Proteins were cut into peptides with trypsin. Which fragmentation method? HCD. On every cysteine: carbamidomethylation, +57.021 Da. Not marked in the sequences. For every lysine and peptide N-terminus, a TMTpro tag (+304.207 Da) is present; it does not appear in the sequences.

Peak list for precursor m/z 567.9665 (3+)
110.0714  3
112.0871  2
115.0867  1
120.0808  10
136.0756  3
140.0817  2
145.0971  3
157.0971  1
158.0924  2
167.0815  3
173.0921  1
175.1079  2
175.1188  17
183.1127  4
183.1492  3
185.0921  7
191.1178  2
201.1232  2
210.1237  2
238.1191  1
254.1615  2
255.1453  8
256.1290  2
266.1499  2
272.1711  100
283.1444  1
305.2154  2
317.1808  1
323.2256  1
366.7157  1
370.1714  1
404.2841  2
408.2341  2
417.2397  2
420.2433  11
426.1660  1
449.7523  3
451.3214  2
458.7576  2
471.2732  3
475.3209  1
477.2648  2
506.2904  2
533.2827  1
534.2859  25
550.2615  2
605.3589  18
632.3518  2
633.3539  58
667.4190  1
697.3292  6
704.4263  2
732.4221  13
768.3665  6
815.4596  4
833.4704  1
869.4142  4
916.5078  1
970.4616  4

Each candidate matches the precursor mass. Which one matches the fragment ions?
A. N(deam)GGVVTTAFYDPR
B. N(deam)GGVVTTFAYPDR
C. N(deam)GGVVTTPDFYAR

Option A. Matched b and y fragment ions: 13 for A, 11 for B and 10 for C.

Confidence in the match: 99%
Marked peaks:
112.0871 → imm R-NH3
120.0808 → imm F
136.0756 → imm Y
145.0971 → int. TA-CO
157.0971 → int. GV
158.0924 → y1-NH3
173.0921 → int. TA
175.1188 → y1
183.1127 → int. VT-H2O
201.1232 → int. VT
254.1615 → y2-H2O
255.1453 → y2-NH3
272.1711 → y2
305.2154 → whole tag
370.1714 → y3-NH3
420.2433 → b1
426.1660 → int. FYD
477.2648 → b2
506.2904 → a3
534.2859 → b3
550.2615 → y4
605.3589 → a4
633.3539 → b4
697.3292 → y5
704.4263 → a5
732.4221 → b5
768.3665 → y6
815.4596 → b6-H2O
833.4704 → b6
869.4142 → y7
916.5078 → b7-H2O
970.4616 → y8